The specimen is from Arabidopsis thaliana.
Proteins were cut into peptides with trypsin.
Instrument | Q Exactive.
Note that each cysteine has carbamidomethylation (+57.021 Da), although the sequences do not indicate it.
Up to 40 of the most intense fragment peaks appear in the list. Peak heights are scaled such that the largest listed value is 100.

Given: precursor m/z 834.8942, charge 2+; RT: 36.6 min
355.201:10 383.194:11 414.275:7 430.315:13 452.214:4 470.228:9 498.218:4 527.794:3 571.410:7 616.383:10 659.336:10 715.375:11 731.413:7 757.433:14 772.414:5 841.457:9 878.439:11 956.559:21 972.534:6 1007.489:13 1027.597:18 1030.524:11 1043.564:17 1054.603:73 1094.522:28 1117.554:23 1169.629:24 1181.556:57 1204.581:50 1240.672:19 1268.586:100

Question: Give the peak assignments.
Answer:
y5 616.383
y6 731.413
y7 878.439
y8 1007.489
y9 1094.522
y10 1181.556
y11 1268.586
y9-CH4SO 1030.524
y10-CH4SO 1117.554
y11-CH4SO 1204.581
b4-H2O 383.194
b5-H2O 470.228

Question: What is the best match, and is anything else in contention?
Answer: EASLSSSEM(ox)DWILGK, high, 99%

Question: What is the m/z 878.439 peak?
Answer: Assignment for m/z 878.439: y7, i.e. the last 7 residues (MDWILGK), charge 1+.

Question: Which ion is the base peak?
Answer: You are looking at y11 at m/z 1268.586, which corresponds to the last 11 residues (SSSEMDWILGK), charge 1+.

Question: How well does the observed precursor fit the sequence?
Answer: Theory gives m/z 834.8929; the error is then +1.6 ppm.